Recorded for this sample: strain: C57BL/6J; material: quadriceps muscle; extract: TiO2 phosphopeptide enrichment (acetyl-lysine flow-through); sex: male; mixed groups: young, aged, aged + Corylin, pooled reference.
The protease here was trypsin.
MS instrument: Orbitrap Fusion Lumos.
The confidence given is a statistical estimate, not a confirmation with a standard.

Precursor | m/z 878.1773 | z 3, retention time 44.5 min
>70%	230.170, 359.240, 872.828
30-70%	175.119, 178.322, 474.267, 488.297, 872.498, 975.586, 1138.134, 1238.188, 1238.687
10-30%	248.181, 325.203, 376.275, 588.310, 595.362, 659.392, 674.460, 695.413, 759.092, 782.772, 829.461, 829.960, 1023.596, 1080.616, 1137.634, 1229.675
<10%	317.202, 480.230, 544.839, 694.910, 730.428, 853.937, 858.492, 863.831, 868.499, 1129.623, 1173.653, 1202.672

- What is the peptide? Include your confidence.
  [+229.1629]-SK[+229.1629]VSDLTQAANK[+229.1629]NNDALR (0.90)

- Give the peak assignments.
  - 175.119: y1
- 359.240: y3
- 474.267: y4
- 588.310: y5
- 1173.653: y8
- 829.461: y13(2+)
- 317.202: b1
- 674.460: b2
- 975.586: b5
- 488.297: b5(2+)
- 544.839: b6(2+)
- 595.362: b7(2+)
- 659.392: b8(2+)
- 694.910: b9(2+)
- 730.428: b10(2+)
- 1137.634: b15(2+)
- 872.498: prec-17(3+)
- 230.170: whole tag
- 695.413: b9(2+) 13C
- 829.960: y13(2+) 13C
- 872.828: prec-17(3+) 13C